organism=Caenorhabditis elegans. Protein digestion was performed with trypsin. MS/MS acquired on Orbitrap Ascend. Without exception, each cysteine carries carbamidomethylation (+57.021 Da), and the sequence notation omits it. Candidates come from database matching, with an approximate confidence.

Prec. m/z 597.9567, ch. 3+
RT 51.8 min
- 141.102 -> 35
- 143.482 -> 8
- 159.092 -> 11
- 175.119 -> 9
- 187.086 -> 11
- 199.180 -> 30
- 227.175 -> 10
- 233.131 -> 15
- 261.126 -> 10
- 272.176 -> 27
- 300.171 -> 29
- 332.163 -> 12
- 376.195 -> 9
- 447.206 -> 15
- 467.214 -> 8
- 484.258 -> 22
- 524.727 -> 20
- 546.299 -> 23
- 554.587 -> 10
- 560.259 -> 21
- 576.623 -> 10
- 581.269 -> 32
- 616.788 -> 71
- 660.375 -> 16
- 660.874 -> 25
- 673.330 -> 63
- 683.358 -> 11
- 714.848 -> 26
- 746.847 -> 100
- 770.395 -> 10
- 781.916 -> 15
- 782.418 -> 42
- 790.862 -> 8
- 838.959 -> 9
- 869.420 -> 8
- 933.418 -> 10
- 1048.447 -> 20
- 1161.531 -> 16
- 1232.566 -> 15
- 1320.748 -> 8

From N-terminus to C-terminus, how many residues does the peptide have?
It contains 15 residues.

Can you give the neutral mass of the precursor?
The value is 1790.848 Da, the product of (m/z − 1.00728) and 3.

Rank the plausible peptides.
LWM[Oxidation]IALDM[Dioxidation]SHGINSR (probable)

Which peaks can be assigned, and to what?
746.85	y13 2+
616.79	y11 2+
673.33	y12 2+
581.27	y10 2+
300.17	b2
272.18	a2
714.85	y13-CH4SO 2+
546.30	y5
560.26	y14 3+
1048.45	y9
524.73	y9 2+
1161.53	y10
233.13	int M[Oxidation]I-CO
1232.57	y11
447.21	b3
332.16	int M[Oxidation]IA
683.36	y6
159.09	imm(W)
261.13	int M[Oxidation]I
933.42	y8
770.40	y7
576.62	prec-CH4SO 3+
175.12	y1
376.20	y3
467.21	y8 2+